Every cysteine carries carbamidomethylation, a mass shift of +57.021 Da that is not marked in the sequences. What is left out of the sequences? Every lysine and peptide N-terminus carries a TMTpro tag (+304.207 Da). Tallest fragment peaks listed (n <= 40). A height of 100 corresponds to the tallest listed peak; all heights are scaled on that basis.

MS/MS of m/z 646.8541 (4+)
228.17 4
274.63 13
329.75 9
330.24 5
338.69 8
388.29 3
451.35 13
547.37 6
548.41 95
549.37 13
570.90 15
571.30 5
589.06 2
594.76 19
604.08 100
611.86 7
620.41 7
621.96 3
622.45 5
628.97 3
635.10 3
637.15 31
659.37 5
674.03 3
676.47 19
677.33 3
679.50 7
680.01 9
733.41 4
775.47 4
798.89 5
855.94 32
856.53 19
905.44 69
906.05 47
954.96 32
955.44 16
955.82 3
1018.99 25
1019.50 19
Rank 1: GANGQ[Deamidated]PALTTHDQNVVQPK
Confidence in the match: 0.70
Also possible: GAN[Deamidated]GQPALTTHDQNVVQPK (0.25)
Source protein: Cytochrome (KY5_6931, A0A291QJP6) | Protein positions: 675-693 | Species: Streptomyces formicae
Fragment ions under the best match:
| m/z | ion |
|---|---|
| 274.63 | y2(2+) or b3(2+) |
| 338.69 | y3(2+) |
| 388.29 | y4(2+) |
| 451.35 | y1 |
| 547.37 | b3 |
| 548.41 | y2 |
| 549.37 | y2 isotope |
| 659.37 | y3-NH3 |
| 676.47 | y3 |
| 733.41 | b5 |
| 775.47 | y4 |
| 798.89 | b13(2+) |
| 855.94 | b14(2+) |
| 905.44 | b15(2+) |
| 954.96 | b16(2+) |
| 1018.99 | b17(2+) |

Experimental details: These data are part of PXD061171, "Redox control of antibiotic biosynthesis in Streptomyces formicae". The sample was obtained from Streptomyces formicae. Protease used: trypsin. The measurements used Orbitrap Eclipse as the mass spectrometer and CID for fragmentation. Fragment m/z values are accurate only to about 0.5.